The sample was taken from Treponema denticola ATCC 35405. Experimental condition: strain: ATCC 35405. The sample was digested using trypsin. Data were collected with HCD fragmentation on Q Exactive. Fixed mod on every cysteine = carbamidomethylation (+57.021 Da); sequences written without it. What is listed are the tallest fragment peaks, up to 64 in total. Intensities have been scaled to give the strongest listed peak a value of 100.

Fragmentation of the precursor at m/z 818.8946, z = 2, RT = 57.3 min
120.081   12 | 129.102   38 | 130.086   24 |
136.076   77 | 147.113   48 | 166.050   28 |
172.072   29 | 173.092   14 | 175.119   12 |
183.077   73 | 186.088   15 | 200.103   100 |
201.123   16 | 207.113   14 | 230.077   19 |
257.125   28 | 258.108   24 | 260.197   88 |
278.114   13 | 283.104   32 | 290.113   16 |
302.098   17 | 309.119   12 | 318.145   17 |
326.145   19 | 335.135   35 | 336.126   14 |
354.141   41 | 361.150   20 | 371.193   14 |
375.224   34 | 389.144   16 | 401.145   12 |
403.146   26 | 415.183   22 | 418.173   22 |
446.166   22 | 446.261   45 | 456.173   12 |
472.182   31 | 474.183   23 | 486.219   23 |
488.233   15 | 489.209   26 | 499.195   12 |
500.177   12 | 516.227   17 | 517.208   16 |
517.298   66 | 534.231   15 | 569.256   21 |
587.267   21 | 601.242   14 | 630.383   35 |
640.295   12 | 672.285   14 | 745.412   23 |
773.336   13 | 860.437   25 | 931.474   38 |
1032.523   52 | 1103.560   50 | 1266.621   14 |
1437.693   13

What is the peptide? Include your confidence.
#1 AQGNYATADDIAADIK (confidence 0.99)

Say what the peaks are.
129.10 is y1-H2O, 130.09 is y1-NH3, 136.08 is imm Y, 147.11 is y1, 172.07 is int(GN), 173.09 is int(AT), 183.08 is b2-NH3, 186.09 is int(QG), 200.10 is b2, 257.13 is b3, 258.11 is int(AAD), 260.20 is y2, 278.11 is int(NY), 302.10 is int(ADD), 335.14 is int(GNY), 354.14 is b4-NH3, 371.19 is int(DIAA), 375.22 is y3, 403.15 is int(TADD), 415.18 is int(ADDI), 446.26 is y4, 517.21 is b5-NH3, 517.30 is y5, 534.23 is b5, 630.38 is y6, 745.41 is y7, 860.44 is y8, 931.47 is y9, 1032.52 is y10, 1103.56 is y11, 1266.62 is y12, 1437.69 is y14

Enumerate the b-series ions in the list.
b2, b3 and b5.

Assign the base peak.
It is b2 at m/z 200.103: the first 2 residues (AQ), charge 1+.

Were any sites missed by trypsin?
None.